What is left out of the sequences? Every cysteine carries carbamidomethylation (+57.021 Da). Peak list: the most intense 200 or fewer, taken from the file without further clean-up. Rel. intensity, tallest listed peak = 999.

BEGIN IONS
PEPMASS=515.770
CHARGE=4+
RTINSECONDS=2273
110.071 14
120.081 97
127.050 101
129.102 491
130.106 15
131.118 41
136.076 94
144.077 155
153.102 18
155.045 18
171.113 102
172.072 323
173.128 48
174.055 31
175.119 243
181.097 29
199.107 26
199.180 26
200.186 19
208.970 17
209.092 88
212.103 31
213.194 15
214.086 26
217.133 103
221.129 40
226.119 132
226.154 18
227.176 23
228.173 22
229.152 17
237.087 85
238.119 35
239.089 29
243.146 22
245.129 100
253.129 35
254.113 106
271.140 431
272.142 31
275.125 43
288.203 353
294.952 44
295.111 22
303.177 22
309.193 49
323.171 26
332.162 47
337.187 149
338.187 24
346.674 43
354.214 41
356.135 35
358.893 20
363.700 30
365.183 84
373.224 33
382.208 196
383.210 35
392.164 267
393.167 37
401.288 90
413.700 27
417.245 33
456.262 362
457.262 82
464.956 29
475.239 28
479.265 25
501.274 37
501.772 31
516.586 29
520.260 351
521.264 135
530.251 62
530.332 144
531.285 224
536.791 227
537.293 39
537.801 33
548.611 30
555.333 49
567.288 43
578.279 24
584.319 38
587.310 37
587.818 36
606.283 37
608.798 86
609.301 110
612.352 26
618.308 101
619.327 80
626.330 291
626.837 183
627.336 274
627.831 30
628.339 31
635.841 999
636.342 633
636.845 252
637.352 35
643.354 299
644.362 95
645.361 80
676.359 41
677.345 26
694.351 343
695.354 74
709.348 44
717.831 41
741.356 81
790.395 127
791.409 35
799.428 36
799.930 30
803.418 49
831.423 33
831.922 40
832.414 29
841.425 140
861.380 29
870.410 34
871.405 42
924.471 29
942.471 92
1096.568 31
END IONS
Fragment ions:
120.081	immonium F
144.077	a2
155.045	b2-17
171.113	PT-28 internal
172.072	b2
175.119	y1
181.097	PT-18 internal
199.107	PT internal
199.180	IL-28 internal
217.133	PF-28 internal
226.154	KP internal
227.176	IL internal
228.173	VK internal
243.146	a3
245.129	PF internal
253.129	b3-18
254.113	b3-17
271.140	b3
272.142	b3 isotope
288.203	y2
295.111	FM(ox) internal
373.224	KPF internal
382.208	b4-17
383.210	b4-17 isotope
392.164	PFM(ox) internal
393.167	PFM(ox) internal isotope
401.288	y3
479.265	b5-17
501.274	y8^2+
501.772	y8^2+ isotope
520.260	KPFM(ox) internal
521.264	KPFM(ox) internal isotope
530.332	y4
536.791	y9^2+
537.293	y9^2+ isotope
587.310	y10^2+
626.330	b6-17
635.841	y11^2+
636.342	y11^2+ isotope
636.845	y11^2+ 2nd isotope
637.352	y11^2+ 3rd isotope
643.354	b6
644.362	b6 isotope
645.361	b6 2nd isotope
790.395	b7
831.423	y14^2+
831.922	y14^2+ isotope
870.410	b8-17
Assignment: NGVKPFM(ox)PTAAERDEILR
Match confidence: confident
Formula: C89H146N26O28S
Share of listed intensity explained: 56%
Backbone bonds with an ion: 12 of 17

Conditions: Origin (species): Homo sapiens. Protease for the digest: trypsin. Note that fragmentation was by HCD.